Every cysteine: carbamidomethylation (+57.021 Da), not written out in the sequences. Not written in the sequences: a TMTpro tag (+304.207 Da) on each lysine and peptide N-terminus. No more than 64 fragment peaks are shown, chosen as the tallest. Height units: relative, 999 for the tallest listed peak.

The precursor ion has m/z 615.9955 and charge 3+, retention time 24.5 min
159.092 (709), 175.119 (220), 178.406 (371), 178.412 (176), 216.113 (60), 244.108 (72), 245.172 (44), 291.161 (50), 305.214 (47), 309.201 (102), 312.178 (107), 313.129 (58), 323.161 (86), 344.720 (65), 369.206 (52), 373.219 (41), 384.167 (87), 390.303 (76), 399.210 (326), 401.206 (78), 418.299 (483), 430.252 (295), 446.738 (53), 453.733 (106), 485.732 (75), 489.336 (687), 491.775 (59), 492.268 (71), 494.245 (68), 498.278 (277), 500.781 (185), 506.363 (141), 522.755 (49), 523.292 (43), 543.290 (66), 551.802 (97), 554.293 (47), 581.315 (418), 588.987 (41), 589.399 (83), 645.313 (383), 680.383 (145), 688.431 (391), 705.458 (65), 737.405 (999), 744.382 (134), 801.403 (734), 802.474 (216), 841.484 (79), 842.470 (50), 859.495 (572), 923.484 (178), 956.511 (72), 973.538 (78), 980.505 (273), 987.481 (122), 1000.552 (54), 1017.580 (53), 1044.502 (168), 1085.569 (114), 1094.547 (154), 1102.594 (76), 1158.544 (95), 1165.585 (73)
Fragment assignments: 737.41 y7-CH4SO, 801.40 y7, 159.09 immonium W, 489.34 b2, 859.50 b6, 418.30 b1, 581.32 y5-CH4SO, 688.43 b4, 645.31 y5, 399.21 y3, 498.28 y4, 980.51 y9-CH4SO, 175.12 y1, 802.47 b5, 923.48 parent 2+, 1044.50 y9, 1094.55 y10-CH4SO, 680.38 y6-CH4SO, 744.38 y6, 987.48 y8, 1085.57 b8-NH3, 312.18 y2, 1158.54 y10, 323.16 y5 2+, 589.40 a3, 841.48 b6-H2O, 401.21 y7 2+, 1102.59 b8, 390.30 a1, 485.73 y8-NH3 2+, 1165.59 y11-CH4SO, 244.11 int. GW, 494.25 y8 2+, 216.11 int. GW-CO, 369.21 y7-CH4SO 2+, 291.16 y5-CH4SO 2+, 842.47 b6-NH3, 522.76 y9 2+, 305.21 whole tag
Leading candidate: LAQANGWGVM[Oxidation]VSHR, 0.99
Calculated mass: 1844.9640 Da; Protein: Alpha-enolase (ENO1, P06733); Species: Homo sapiens; Neutral mass: 1844.965 Da

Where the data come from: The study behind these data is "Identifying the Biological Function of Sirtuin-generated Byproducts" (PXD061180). The sample material stems from Homo sapiens. The sample: strain: HCT116; material: cell lysate; extract: soluble fraction after 48-58 °C heat gradient; multiplexed treatments: water control, O-acetyl-ADP-ribose, ADP-ribose, nicotinamide, NAD, AMP (1 mM each). Protein cleavage by trypsin. MS instrument: Orbitrap Fusion Lumos | fragmentation: HCD.